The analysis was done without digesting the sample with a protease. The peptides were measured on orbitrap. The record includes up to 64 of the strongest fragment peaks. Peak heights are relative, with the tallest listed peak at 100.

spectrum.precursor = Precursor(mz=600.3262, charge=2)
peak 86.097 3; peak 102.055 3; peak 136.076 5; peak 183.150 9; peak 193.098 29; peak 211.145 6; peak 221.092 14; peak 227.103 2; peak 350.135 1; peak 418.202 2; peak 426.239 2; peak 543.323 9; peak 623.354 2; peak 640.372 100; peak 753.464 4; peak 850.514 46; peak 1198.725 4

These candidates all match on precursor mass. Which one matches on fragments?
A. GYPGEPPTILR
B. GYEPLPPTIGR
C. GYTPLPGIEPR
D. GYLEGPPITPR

(B)
Matched b and y fragment ions: 1 for A, 6 for B, 1 for C and 1 for D.

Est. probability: 99%
Labelled peaks:
86.10 → immonium L/I
102.06 → immonium E
136.08 → immonium Y
183.15 → internal PL-CO
193.10 → a2
211.15 → internal PL
221.09 → b2
227.10 → internal EP
350.14 → b3
543.32 → y5
623.35 → y6-NH3
640.37 → y6
753.46 → y7
850.51 → y8